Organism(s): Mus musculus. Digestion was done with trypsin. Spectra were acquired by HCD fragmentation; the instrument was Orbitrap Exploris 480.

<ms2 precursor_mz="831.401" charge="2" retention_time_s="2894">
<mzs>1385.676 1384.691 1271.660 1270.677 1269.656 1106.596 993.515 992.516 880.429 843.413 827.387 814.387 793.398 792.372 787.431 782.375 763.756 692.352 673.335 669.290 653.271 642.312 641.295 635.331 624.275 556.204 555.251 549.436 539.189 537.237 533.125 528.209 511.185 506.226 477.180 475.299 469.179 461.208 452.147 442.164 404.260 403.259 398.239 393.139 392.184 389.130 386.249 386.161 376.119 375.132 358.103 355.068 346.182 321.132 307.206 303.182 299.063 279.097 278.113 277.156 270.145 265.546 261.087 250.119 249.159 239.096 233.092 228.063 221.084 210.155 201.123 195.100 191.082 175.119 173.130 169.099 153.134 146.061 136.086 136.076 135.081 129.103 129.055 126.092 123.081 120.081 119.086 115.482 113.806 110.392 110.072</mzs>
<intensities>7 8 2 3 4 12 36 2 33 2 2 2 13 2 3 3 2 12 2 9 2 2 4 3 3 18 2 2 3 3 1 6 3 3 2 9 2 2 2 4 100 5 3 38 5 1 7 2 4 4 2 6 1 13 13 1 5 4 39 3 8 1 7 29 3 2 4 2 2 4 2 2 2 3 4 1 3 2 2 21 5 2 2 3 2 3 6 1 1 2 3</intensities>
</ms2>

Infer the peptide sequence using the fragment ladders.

In neutral form, the 2+ precursor at m/z 831.401 has a mass of 1660.787 Da.

Beginning at water plus a proton (19.018), read the y ions from the C-terminus:
y1 153.134: +134.116 = K(+6.02)
y2 210.155: +57.021 = G
y3 307.206: +97.051 = P
y4 404.260: +97.054 = P
y5 475.299: +71.039 = A
y6 635.331: +160.032 = C(+57.02)
y7 692.352: +57.021 = G
y8 793.398: +101.046 = T
y9 880.429: +87.031 = S
y10 993.515: +113.086 = L/I
y11 1106.596: +113.081 = L/I
y12 1269.656: +163.060 = Y
y13 1384.691: +115.035 = D
Beyond the last y ion, up to the whole peptide (MH+): 277.10 = a gap that fits N + Y (order open)

b ladder as read from the N-terminus, with a proton (1.007) as the base:
b2 278.113: +277.106 = a gap that fits N + Y (order open)
b3 393.139: +115.026 = D
b4 556.204: +163.065 = Y
b5 669.290: +113.086 = L/I
b6 782.375: +113.085 = L/I

These steps get as far as {277.106}DYLLSTGC[Carbamidomethyl]APPGK[Label:13C(6)], leaving the gaps open. Each L may be isoleucine.

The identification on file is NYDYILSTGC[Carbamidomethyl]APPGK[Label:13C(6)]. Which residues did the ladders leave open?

277.106 = NY (calculated 277.106)
Total: 1660.786 Da calculated, 1660.787 Da from the precursor.

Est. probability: 0.99
Annotated peaks:
136.076  imm. Y
153.134  y1
169.099  int(AP)
173.130  int(LS-CO)
201.123  int(LS)
210.155  y2
249.159  int(YI-CO)
250.119  a2
261.087  b2-NH3
277.156  int(YI)
278.113  b2
279.097  int(YD)
307.206  y3
375.132  b3-H2O
376.119  b3-NH3
386.249  y4-H2O
392.184  int(DYI)
393.139  b3
404.260  y4
442.164  int(YDY)
475.299  y5
528.209  a4
556.204  b4
635.331  y6
641.295  a5
669.290  b5
692.352  y7
782.375  b6
793.398  y8
880.429  y9
993.515  y10
1106.596  y11
1269.656  y12
1384.691  y13